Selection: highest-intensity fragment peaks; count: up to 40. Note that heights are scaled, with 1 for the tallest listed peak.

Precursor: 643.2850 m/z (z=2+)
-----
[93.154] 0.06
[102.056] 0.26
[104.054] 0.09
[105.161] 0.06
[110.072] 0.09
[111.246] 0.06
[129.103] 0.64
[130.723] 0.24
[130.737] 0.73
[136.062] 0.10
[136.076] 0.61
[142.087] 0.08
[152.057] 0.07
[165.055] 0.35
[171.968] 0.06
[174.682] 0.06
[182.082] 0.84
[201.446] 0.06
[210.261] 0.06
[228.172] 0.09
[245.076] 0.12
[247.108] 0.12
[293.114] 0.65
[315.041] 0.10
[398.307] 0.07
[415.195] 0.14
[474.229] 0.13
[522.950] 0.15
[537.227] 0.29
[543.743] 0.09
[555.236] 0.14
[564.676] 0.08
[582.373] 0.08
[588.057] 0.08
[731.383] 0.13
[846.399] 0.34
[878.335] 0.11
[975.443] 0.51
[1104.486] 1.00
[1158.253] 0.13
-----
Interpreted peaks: 102.056 immonium E | 104.054 immonium M | 136.076 immonium Y | 182.082 y1 | 228.172 b2 | 245.076 int DE | 293.114 y2-H2O | 415.195 b7-NH3++ | 543.743 b9-H2O++ | 731.383 b6 | 846.399 b7 | 975.443 b8 | 1104.486 b9
Suggested sequence: KVKEMDDEEY
Confidence: 99%
Modified residues: none
Formula: C54H84N12O22S
Backbone bonds with an ion: 5 of 9
Protein match: PRKCA-binding protein (PICK1, Q9NRD5)
Taxon: Homo sapiens
Observed mass: 1284.555 Da
Order not fixed by the main ion series: K1-V2, K3-D6

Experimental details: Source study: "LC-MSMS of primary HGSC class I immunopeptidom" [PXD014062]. The sample was prepared from Homo sapiens. The sample: material: ovarian tumor tissue; clinical group: high-grade serous ovarian carcinoma; extract: MHC class I immunoprecipitated peptides (W6/32). There was no protease digestion in this experiment. Mass spectrometer used: Q Exactive HF.